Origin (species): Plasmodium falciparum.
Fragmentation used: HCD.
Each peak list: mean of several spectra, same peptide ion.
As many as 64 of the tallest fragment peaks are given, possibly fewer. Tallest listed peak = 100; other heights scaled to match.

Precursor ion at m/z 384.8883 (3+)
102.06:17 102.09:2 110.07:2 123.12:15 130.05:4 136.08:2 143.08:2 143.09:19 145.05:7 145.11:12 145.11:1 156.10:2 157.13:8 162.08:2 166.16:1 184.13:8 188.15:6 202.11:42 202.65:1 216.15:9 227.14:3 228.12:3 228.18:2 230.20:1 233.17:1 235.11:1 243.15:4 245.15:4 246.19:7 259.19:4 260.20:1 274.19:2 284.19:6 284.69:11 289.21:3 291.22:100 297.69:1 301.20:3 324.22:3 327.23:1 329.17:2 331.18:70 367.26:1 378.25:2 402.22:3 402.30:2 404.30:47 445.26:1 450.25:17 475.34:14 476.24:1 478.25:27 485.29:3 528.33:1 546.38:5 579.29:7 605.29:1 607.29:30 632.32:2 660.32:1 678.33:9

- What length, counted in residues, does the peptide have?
  Length: 8 residues.

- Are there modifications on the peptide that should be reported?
  Yes, the following: an iTRAQ 4-plex tag on the N-terminus and an iTRAQ 4-plex tag on K8.

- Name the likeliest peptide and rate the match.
  [iTRAQ4plex]-ADFEAALK[iTRAQ4plex] [firm]

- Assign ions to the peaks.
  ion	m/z
y(1)	291.22
b(2)	331.18
y(2)	404.30
b(4)	607.29
b(3)	478.25
imm. E	102.06
a(3)	450.25
y(3)	475.34
tag ion	145.11
b(5)	678.33
b(1)	216.15
a(4)	579.29
a(1)	188.15
y(4)	546.38
int(AA)	143.08
y(1)-NH3	274.19
y(2) 2+	202.65
b(5)-H2O	660.32

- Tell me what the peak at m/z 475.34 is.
  The peak at m/z 475.34 is assigned to y(3), which represents the last 3 residues (ALK), charge 1+.

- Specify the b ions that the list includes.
  b1, b2, b3, b4 and b5.

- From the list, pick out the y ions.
  y1, y2, y3 and y4.